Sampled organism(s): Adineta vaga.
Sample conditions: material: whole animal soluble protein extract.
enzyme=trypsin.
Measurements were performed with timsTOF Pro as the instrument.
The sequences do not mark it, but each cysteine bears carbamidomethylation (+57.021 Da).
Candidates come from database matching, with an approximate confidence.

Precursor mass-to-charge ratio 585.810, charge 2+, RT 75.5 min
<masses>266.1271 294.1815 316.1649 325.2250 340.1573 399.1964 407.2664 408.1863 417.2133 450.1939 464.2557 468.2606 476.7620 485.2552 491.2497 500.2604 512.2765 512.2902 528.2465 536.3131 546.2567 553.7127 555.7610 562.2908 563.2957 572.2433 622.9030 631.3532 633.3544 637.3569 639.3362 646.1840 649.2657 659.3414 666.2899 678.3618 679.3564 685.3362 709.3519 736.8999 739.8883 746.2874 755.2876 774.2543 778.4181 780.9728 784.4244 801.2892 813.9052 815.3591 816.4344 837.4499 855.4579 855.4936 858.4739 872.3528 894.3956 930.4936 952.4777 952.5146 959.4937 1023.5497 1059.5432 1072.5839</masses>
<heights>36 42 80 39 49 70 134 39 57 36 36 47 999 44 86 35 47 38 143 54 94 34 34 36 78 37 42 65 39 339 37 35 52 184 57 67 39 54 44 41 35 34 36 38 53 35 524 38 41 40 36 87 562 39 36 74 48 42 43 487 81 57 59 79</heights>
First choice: FAPAFTELFK
ID confidence: very strong, 99%
PTMs: none; Calculated monoisotopic mass: 1169.6121 Da; Cleavages seen: 8 of 9; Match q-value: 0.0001; Order taken from the database: F9-K10
Fragment matches: 294.18 y2, 407.27 y3, 536.31 y4, 637.36 y5, 784.42 y6, 855.46 y7, 952.51 y8, 476.76 y8²⁺, 1023.55 y9, 512.28 y9²⁺, 316.16 b3, 837.45 y7-H2O, 417.21 internal PAFT, 491.25 internal FTEL, 546.26 internal PAFTE, 659.34 internal PAFTEL